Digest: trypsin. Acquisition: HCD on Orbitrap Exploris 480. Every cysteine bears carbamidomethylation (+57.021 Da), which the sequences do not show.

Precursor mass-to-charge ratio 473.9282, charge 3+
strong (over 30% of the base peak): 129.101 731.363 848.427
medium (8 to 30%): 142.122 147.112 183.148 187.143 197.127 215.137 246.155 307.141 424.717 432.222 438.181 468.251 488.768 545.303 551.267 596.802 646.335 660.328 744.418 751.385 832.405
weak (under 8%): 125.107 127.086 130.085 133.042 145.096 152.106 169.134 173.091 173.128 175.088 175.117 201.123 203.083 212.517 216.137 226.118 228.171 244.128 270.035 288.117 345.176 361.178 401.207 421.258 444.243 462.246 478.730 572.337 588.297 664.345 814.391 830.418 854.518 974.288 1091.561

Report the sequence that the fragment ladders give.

The precursor ion (m/z 473.9282, charge 3+) has a neutral mass of 1418.763 Da.

y series, read from the C-terminus, beginning at water plus a proton (19.018):
y1 147.112: +128.094 = K
y2 307.141: +160.029 = C(+57.02)
y3 438.181: +131.040 = M
y4 551.267: +113.086 = L/I
y5 664.345: +113.078 = L/I
y6 751.385: +87.040 = S
y7 848.427: +97.042 = P
y9 1091.561: +243.134 = a gap that may be D + K, or R + S (this step gives no order)
Between the last y ion and the whole peptide (MH+): 328.21 = a stretch that the mass alone does not identify

b series, N-terminal end first, starting from the mass of a proton (1.007):
b2 228.171: +227.164 = a gap that may be K + V (this step gives no order)
b4 444.243: +216.072 = a gap that may be D + T, or E + S (this step gives no order)
b5 572.337: +128.094 = K

The complement of y 1091.561 lies 101.05 from b 228.171: T
The complement of y 1091.561 lies 115.03 from b 444.243: D

The steps fix (227.164 Da)TDKPSLLMCK, where a mass stands for residues that they leave open. Each L may be isoleucine.

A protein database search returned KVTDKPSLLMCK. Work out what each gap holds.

- KV: calculated 227.163, observed 227.164
Peptide mass: 1418.763 Da (calculated).

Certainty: firm, 99%
Fragment annotation:
129.101  y_1-H2O
130.085  y_1-NH3
133.042  C(cam) immonium
147.112  y_1
228.171  b_2
307.141  y_2
345.176  internal TDK
424.717  y_7^2
438.181  y_3
444.243  b_4
468.251  precursor-NH3^3
488.768  y_8^2
551.267  y_4
572.337  b_5
588.297  y_10-NH3^2
596.802  y_10^2
646.335  y_11^2
664.345  y_5
751.385  y_6
830.418  y_7-H2O
848.427  y_7
1091.561  y_9